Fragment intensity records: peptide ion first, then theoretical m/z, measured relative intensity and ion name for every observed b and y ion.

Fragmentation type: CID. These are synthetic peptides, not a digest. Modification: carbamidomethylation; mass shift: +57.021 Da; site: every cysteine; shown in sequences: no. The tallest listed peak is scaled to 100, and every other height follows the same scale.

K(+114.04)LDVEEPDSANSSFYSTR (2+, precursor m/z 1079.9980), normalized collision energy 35
- x=356.23 y=4 [b2]
- x=363.20 y=3 [y3]
- x=471.26 y=6 [b3]
- x=526.26 y=6 [y4]
- x=570.32 y=9 [b4]
- x=673.33 y=6 [y5]
- x=699.37 y=12 [b5]
- x=700.32 y=2 [b12²⁺]
- x=760.36 y=7 [y6]
- x=828.41 y=40 [b6]
- x=847.39 y=9 [y7]
- x=925.46 y=1 [b7]
- x=961.44 y=12 [y8]
- x=1032.47 y=6 [y9]
- x=1040.49 y=10 [b8]
- x=1119.51 y=21 [y10]
- x=1127.52 y=3 [b9]
- x=1198.56 y=7 [b10]
- x=1234.53 y=3 [y11]
- x=1312.60 y=4 [b11]
- x=1331.59 y=100 [y12]
- x=1399.63 y=3 [b12]
- x=1460.63 y=27 [y13]
- x=1486.67 y=3 [b13]
- x=1589.67 y=23 [y14]
- x=1633.73 y=4 [b14]
- x=1688.74 y=12 [y15]
- x=1796.80 y=5 [b15]
- x=1803.77 y=15 [y16]
- x=1883.83 y=1 [b16]
- x=1984.88 y=1 [b17]

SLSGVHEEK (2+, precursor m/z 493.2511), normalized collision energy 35
- x=147.11 y=3 [y1]
- x=201.12 y=19 [b2]
- x=271.63 y=2 [y4²⁺]
- x=276.16 y=16 [y2]
- x=288.16 y=10 [b3]
- x=321.17 y=2 [y5²⁺]
- x=345.18 y=2 [b4]
- x=349.68 y=2 [y6²⁺]
- x=355.68 y=4 [b7²⁺]
- x=393.19 y=77 [y7²⁺]
- x=405.20 y=9 [y3]
- x=420.20 y=5 [b8²⁺]
- x=444.25 y=8 [b5]
- x=449.74 y=13 [y8²⁺]
- x=542.26 y=27 [y4]
- x=581.30 y=9 [b6]
- x=641.33 y=8 [y5]
- x=698.35 y=23 [y6]
- x=710.35 y=28 [b7]
- x=785.38 y=100 [y7]
- x=839.39 y=14 [b8]

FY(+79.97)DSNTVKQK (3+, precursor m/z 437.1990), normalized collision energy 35
- x=147.11 y=11 [y1]
- x=202.14 y=2 [y3²⁺]
- x=251.67 y=6 [y4²⁺]
- x=275.17 y=18 [y2]
- x=302.19 y=12 [y5²⁺]
- x=359.22 y=12 [y6²⁺]
- x=391.11 y=40 [b2]
- x=402.73 y=42 [y7²⁺]
- x=403.27 y=67 [y3]
- x=460.25 y=50 [y8²⁺]
- x=502.33 y=34 [y4]
- x=506.13 y=36 [b3]
- x=518.21 y=3 [b8²⁺]
- x=581.76 y=100 [y9²⁺]
- x=593.16 y=31 [b4]
- x=603.38 y=13 [y5]
- x=707.21 y=15 [b5]
- x=717.43 y=5 [y6]
- x=808.25 y=11 [b6]
- x=907.32 y=5 [b7]
- x=1035.42 y=2 [b8]

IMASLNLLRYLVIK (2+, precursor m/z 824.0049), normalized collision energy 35
- x=245.13 y=1 [b2]
- x=260.20 y=13 [y2]
- x=359.27 y=9 [y3]
- x=403.20 y=2 [b4]
- x=452.80 y=2 [y7²⁺]
- x=472.35 y=2 [y4]
- x=506.80 y=21 [b9²⁺]
- x=509.34 y=2 [y8²⁺]
- x=516.29 y=2 [b5]
- x=566.37 y=3 [y9²⁺]
- x=588.33 y=39 [b10²⁺]
- x=622.91 y=8 [y10²⁺]
- x=635.41 y=12 [y5]
- x=644.88 y=14 [b11²⁺]
- x=666.42 y=14 [y11²⁺]
- x=694.41 y=14 [b12²⁺]
- x=701.94 y=29 [y12²⁺]
- x=743.41 y=6 [b7]
- x=750.95 y=7 [b13²⁺]
- x=767.46 y=21 [y13²⁺]
- x=791.51 y=25 [y6]
- x=856.50 y=3 [b8]
- x=904.60 y=18 [y7]
- x=1012.60 y=25 [b9]
- x=1017.68 y=10 [y8]
- x=1131.72 y=18 [y9]
- x=1175.66 y=28 [b10]
- x=1244.81 y=4 [y10]
- x=1288.74 y=38 [b11]
- x=1331.84 y=4 [y11]
- x=1387.81 y=100 [b12]
- x=1402.88 y=9 [y12]
- x=1500.90 y=42 [b13]

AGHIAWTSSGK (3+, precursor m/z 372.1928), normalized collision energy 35
- x=129.07 y=3 [b2]
- x=147.11 y=3 [y1]
- x=189.60 y=4 [y4²⁺]
- x=204.13 y=3 [y2]
- x=225.63 y=2 [b5²⁺]
- x=240.13 y=10 [y5²⁺]
- x=266.12 y=2 [b3]
- x=291.17 y=12 [y3]
- x=318.67 y=23 [b6²⁺]
- x=333.17 y=6 [y6²⁺]
- x=378.20 y=20 [y4]
- x=379.21 y=5 [b4]
- x=412.71 y=2 [b8²⁺]
- x=425.23 y=1 [y8²⁺]
- x=450.25 y=7 [b5]
- x=456.22 y=1 [b9²⁺]
- x=479.25 y=20 [y5]
- x=484.73 y=100 [b10²⁺]
- x=493.76 y=1 [y9²⁺]
- x=522.27 y=2 [y10²⁺]
- x=636.33 y=5 [b6]
- x=665.33 y=2 [y6]
- x=737.37 y=1 [b7]

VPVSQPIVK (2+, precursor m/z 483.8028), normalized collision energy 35
- x=147.11 y=2 [y1]
- x=197.13 y=6 [b2]
- x=246.18 y=1 [y2]
- x=296.20 y=3 [b3]
- x=383.23 y=3 [b4]
- x=385.74 y=2 [y7²⁺]
- x=434.27 y=100 [y8²⁺]
- x=456.32 y=9 [y4]
- x=511.29 y=2 [b5]
- x=584.38 y=3 [y5]
- x=671.41 y=15 [y6]
- x=721.42 y=3 [b7]
- x=770.48 y=18 [y7]
- x=820.49 y=5 [b8]
- x=867.53 y=3 [y8]

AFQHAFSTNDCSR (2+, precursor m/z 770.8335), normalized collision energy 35
- x=262.15 y=1 [y2]
- x=347.17 y=2 [b3]
- x=422.18 y=17 [y3]
- x=484.23 y=13 [b4]
- x=537.21 y=7 [y4]
- x=555.27 y=37 [b5]
- x=597.75 y=38 [y10²⁺]
- x=651.25 y=10 [y5]
- x=661.78 y=3 [y11²⁺]
- x=702.34 y=26 [b6]
- x=735.31 y=8 [y12²⁺]
- x=752.30 y=27 [y6]
- x=789.37 y=5 [b7]
- x=839.33 y=58 [y7]
- x=890.42 y=2 [b8]
- x=986.40 y=100 [y8]
- x=1004.46 y=2 [b9]
- x=1057.44 y=65 [y9]
- x=1119.49 y=12 [b10]
- x=1194.50 y=28 [y10]
- x=1279.52 y=1 [b11]
- x=1322.55 y=1 [y11]
- x=1366.55 y=1 [b12]

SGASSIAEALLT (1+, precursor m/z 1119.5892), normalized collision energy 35
- x=574.28 y=1 [b7]
- x=617.35 y=2 [y6]
- x=703.33 y=3 [b8]
- x=774.36 y=16 [b9]
- x=887.45 y=62 [b10]
- x=1000.53 y=100 [b11]

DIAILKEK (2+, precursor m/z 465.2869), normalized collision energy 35
- x=147.11 y=2 [y1]
- x=229.12 y=30 [b2]
- x=276.16 y=4 [y2]
- x=300.16 y=30 [b3]
- x=351.23 y=23 [y6²⁺]
- x=404.25 y=10 [y3]
- x=407.77 y=30 [y7²⁺]
- x=413.24 y=12 [b4]
- x=517.33 y=44 [y4]
- x=526.32 y=4 [b5]
- x=630.42 y=35 [y5]
- x=701.46 y=100 [y6]
- x=783.46 y=6 [b7]

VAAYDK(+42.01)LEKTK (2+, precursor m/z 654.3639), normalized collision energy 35
- x=242.15 y=7 [b3]
- x=248.16 y=8 [y2]
- x=376.26 y=16 [y3]
- x=394.75 y=2 [y6²⁺]
- x=405.21 y=1 [b4]
- x=452.26 y=2 [y7²⁺]
- x=505.30 y=12 [y4]
- x=520.24 y=10 [b5]
- x=533.79 y=28 [y8²⁺]
- x=569.31 y=100 [y9²⁺]
- x=581.31 y=2 [b10²⁺]
- x=604.83 y=48 [y10²⁺]
- x=618.38 y=10 [y5]
- x=690.35 y=4 [b6]
- x=788.49 y=36 [y6]
- x=803.43 y=6 [b7]
- x=903.51 y=33 [y7]
- x=932.47 y=17 [b8]
- x=1060.57 y=7 [b9]
- x=1066.58 y=20 [y8]
- x=1137.61 y=22 [y9]
- x=1161.61 y=15 [b10]
- x=1208.65 y=3 [y10]